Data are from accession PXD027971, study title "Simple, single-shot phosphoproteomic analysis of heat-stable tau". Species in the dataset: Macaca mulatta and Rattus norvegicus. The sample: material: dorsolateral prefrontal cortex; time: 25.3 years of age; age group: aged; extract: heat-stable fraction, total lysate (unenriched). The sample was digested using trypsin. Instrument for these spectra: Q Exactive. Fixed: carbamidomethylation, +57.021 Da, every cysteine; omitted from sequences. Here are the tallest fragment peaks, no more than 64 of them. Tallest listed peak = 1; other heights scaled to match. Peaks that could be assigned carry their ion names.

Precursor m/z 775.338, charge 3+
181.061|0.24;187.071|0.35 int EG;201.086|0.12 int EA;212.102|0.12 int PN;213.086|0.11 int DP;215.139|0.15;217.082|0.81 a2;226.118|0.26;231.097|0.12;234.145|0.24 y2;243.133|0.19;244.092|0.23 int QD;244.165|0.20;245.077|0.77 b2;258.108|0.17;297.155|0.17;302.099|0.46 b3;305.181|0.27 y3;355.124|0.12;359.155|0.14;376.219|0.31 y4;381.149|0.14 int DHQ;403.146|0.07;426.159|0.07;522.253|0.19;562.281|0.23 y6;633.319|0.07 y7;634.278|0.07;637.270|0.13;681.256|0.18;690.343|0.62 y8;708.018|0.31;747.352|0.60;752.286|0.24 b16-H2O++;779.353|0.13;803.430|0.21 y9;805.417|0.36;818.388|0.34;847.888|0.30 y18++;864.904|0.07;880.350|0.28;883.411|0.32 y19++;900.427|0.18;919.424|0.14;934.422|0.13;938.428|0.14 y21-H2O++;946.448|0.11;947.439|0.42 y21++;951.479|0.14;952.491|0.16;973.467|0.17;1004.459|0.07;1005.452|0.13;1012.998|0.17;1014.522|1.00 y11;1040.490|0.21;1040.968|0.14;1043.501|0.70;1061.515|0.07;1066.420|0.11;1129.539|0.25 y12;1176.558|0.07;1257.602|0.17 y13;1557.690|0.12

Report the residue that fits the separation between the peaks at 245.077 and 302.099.
gap=57.022; residue=glycine (G); residue mass=57.021

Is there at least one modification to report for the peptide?
The answer is no.

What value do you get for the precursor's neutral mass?
It comes to 2322.992 Da, via (m/z − 1.00728) × 3.

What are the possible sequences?
DEGEGAAGAGDHQDPNLGAGEAASK, very strong
Probably mixed in: AGETPSEEKKGEGDAATEQAAPQAPASSEEK (4+, m/z 775.86): b3 258.108, b4 359.155, y7 747.352, y8 818.388, y9 946.448, y10 1043.501